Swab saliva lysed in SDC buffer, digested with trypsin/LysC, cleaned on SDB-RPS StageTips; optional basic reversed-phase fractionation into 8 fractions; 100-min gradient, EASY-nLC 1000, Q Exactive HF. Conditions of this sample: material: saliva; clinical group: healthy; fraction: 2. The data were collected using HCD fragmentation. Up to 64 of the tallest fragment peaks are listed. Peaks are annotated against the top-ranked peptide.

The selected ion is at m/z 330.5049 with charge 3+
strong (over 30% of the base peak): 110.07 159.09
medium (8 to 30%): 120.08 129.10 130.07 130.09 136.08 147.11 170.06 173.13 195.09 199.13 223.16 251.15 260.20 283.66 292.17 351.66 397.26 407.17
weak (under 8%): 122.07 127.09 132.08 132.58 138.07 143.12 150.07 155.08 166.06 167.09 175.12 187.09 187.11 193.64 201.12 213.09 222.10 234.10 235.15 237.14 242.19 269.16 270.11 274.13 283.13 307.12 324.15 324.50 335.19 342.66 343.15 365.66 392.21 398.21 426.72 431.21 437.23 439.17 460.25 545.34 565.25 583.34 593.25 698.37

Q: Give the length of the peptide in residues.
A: Its length is 8 residues.

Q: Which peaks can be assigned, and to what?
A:
| m/z | ion |
|---|---|
| 147.11 | y1+ |
| 260.20 | y2+ |
| 397.26 | y3+ |
| 199.13 | y3++ |
| 583.34 | y4+ |
| 292.17 | y4++ |
| 698.37 | y5+ |
| 398.21 | y6++ |
| 426.72 | y7++ |
| 195.09 | b2+ |
| 407.17 | b4+ |
| 593.25 | b5+ |
| 365.66 | b6++ |
| 129.10 | y1-H2O+ |
| 130.09 | y1-NH3+ |
| 242.19 | y2-H2O+ |
| 283.66 | y4-NH3++ |
| 274.13 | b3-H2O+ |
| 167.09 | a2+ |
| 565.25 | a5+ |
| 324.50 | parent-H2O+++ |
| 127.09 | int GP-CO |
| 155.08 | int GP |
| 213.09 | int PD |
| 223.16 | int HL-CO |
| 251.15 | int HL |
| 270.11 | int GPD |
| 324.15 | int WH |
| 437.23 | int WHL |
| 439.17 | int DWH |
| 110.07 | Imm-H |
| 159.09 | Imm-W |

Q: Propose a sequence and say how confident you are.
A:
* HGPDWHLK - 99%

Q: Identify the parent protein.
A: Neuroblast differentiation-associated protein AHNAK (AHNAK, Q09666), residues 741 to 748.

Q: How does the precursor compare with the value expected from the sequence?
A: Calculated m/z: 330.5032; error: +5.0 ppm.

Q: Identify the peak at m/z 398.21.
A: m/z 398.21 is assigned as y6++, that is, the last 6 residues (PDWHLK), charge 2+.

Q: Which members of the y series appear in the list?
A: y1, y2, y3, y4, y5, y6 and y7.